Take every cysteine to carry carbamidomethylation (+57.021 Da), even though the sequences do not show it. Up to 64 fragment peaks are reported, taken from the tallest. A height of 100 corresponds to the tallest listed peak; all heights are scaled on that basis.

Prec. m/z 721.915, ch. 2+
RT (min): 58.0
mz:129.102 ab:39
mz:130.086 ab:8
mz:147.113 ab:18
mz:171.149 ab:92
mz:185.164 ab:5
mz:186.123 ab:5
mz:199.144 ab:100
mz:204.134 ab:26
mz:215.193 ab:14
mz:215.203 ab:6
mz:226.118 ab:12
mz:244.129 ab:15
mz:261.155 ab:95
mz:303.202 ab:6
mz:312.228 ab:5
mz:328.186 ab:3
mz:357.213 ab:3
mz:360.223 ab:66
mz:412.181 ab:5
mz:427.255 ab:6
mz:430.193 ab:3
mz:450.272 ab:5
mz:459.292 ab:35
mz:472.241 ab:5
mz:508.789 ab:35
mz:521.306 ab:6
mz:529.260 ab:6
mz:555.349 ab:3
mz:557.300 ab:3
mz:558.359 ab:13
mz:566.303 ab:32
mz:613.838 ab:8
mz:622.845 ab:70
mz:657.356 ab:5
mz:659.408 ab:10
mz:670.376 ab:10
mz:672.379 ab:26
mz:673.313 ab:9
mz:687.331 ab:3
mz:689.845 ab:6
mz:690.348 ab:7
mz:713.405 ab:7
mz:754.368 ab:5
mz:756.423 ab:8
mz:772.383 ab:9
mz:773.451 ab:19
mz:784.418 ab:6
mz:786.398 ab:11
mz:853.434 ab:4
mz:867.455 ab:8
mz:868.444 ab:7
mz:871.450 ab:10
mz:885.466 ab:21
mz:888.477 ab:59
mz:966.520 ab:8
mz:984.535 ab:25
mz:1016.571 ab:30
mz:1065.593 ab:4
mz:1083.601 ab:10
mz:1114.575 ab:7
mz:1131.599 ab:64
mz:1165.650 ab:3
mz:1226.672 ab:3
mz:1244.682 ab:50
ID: VVIDKDNTVVVGGK
ID confidence: confident
Competing matches: n/a
Modifications: none
Elemental formula: C63H111N17O21
Monoisotopic mass: 1441.8140 Da
Explained intensity: 90%
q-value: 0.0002
Neutral mass: 1441.815 Da
Order taken from the database: none
Identified fragments: {"199.144": "b2+", "261.155": "y3+", "171.149": "a2+", "622.845": "y12++", "360.223": "y4+", "1131.599": "y11+", "888.477": "y9+", "1244.682": "y12+", "129.102": "y1-H2O+", "459.292": "y5+", "508.789": "y10++", "566.303": "y11++", "1016.571": "y10+", "672.379": "y13++", "204.134": "y2+", "984.535": "b9+", "885.466": "b8+", "773.451": "y8+", "147.113": "y1+", "244.129": "y3-NH3+", "558.359": "y6+", "1083.601": "b10+", "871.450": "y9-NH3+", "670.376": "b6+", "659.408": "y7+", "613.838": "y12-H2O++", "966.520": "b9-H2O+", "867.455": "b8-H2O+", "130.086": "y1-NH3+", "756.423": "y8-NH3+", "868.444": "b8-NH3+", "713.405": "prec-NH3++", "1114.575": "y11-NH3+", "784.418": "b7+", "427.255": "b4+", "472.241": "int IDKD", "186.123": "y2-H2O+", "312.228": "b3+", "1065.593": "b10-H2O+", "557.300": "y11-H2O++", "328.186": "int VID", "430.193": "int DNTV", "555.349": "b5+", "357.213": "int IDK", "1226.672": "y12-H2O+", "1165.650": "b11-NH3+"}

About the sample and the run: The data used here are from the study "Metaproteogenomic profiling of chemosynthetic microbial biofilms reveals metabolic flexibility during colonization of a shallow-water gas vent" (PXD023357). The sample: organism: microbial mat metagenome (Epsilon- and Gammaproteobacteria); material: filamentous microbial biofilm; setting: shallow-water marine gas vent, about 3 m depth; extract: total protein, Laemmli buffer and urea, in-gel trypsin digest; method: label-free nanoLC-MS/MS, C18, Q Exactive HF, data-dependent acquisition. enzyme=trypsin.